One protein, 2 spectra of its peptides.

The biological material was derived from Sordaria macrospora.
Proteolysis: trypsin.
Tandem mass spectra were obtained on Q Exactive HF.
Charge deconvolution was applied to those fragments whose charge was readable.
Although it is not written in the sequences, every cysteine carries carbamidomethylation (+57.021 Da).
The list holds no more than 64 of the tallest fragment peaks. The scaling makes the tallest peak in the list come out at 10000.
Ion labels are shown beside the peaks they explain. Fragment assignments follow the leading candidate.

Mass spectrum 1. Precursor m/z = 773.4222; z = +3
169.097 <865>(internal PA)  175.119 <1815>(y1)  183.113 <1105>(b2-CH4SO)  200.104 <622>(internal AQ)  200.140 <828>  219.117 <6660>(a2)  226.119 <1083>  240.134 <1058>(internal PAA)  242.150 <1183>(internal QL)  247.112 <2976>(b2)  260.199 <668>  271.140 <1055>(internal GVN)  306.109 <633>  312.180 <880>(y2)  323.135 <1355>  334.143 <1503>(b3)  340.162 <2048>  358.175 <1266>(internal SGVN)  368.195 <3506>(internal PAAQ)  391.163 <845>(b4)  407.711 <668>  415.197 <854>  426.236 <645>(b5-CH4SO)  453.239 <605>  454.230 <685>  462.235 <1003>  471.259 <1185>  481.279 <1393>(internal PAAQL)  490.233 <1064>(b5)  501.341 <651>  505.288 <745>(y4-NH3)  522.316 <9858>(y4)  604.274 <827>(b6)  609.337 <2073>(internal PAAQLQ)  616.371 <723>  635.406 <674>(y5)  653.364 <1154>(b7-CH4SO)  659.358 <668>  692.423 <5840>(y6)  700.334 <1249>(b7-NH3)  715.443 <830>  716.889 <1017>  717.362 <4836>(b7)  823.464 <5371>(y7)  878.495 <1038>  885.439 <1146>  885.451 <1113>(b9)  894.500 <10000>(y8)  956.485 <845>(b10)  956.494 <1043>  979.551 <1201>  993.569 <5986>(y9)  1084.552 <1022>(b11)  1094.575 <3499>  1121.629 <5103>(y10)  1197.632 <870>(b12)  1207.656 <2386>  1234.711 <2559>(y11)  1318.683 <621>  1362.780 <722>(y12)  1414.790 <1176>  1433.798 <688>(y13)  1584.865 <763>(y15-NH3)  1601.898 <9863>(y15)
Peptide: M[+15.9949]VSGVNLPAAQLQVAMGIPLHR
P(correct): 0.99
Other candidates: none in contention

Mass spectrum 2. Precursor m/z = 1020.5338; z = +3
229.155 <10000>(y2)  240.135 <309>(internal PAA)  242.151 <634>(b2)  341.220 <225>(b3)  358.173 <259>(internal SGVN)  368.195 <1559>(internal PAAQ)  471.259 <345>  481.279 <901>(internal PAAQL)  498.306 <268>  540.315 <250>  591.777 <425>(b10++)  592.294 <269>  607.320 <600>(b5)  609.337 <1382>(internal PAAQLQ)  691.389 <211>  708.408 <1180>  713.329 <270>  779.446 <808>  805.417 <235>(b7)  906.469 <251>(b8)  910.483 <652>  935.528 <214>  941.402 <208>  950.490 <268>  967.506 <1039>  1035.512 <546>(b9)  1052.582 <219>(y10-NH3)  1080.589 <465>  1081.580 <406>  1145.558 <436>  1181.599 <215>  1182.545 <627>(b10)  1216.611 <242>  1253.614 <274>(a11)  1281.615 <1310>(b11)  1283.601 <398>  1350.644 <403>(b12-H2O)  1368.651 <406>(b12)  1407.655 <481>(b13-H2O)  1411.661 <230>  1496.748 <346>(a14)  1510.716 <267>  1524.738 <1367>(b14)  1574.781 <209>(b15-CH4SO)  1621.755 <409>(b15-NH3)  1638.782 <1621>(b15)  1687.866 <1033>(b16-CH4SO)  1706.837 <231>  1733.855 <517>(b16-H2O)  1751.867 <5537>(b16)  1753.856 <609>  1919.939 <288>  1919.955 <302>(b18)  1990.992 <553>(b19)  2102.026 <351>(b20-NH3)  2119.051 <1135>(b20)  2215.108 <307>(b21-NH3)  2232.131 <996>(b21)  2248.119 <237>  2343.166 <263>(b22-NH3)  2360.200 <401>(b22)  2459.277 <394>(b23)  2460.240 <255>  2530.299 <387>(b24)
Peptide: LQVEHPTTEM[+15.9949]VSGVNLPAAQLQVAMGIPL
P(correct): 0.99
Other candidates: none in contention

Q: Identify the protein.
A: Biotin carboxylase (SMACR_09567, A0A8S8ZG96).